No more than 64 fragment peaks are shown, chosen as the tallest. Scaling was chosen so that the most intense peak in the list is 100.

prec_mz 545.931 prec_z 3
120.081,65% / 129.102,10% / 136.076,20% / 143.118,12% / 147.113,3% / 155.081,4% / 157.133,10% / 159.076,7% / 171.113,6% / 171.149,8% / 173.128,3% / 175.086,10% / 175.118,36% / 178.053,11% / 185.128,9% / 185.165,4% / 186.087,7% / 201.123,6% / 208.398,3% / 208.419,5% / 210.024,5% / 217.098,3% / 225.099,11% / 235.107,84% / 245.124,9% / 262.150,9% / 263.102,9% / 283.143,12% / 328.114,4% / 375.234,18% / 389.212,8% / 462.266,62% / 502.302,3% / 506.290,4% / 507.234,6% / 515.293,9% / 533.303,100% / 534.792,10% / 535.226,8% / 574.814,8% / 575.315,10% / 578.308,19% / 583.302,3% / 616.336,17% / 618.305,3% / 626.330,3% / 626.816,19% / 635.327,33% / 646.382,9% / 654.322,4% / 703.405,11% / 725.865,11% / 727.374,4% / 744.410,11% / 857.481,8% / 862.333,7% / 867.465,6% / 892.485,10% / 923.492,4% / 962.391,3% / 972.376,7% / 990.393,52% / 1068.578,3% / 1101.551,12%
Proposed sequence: FYSHPDDAGIASLSR
Conf.: 0.99
Also possible: none
Modified residues: none | Matched intensity: 59% | Species: Amycolatopsis mediterranei | Precursor neutral mass: 1634.771 Da
Fragment assignments:
* 175.118 = y1
* 262.150 = y2
* 375.234 = y3
* 462.266 = y4
* 533.303 = y5
* 646.382 = y6
* 703.405 = y7
* 1101.551 = y11
* 535.226 = b4
* 862.333 = b7
* 990.393 = b9
* 245.124 = y2-NH3
* 515.293 = y5-H2O
* 654.322 = y13-H2O 2+
* 972.376 = b9-H2O
* 283.143 = a2
* 507.234 = a4
* 962.391 = a9
* 143.118 = int. GI-CO
* 157.133 = int. IA-CO
* 159.076 = int. AS
* 171.113 = int. GI
* 173.128 = int. SL-CO
* 185.128 = int. IA
* 201.123 = int. SL
* 225.099 = int. SH
* 328.114 = int. PDD
* 120.081 = imm(F)
* 136.076 = imm(Y)

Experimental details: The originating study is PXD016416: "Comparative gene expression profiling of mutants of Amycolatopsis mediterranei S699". The sample was obtained from Amycolatopsis mediterranei S699. Sample conditions: material: cells. The digesting enzyme was trypsin. The instrument was Q Exactive.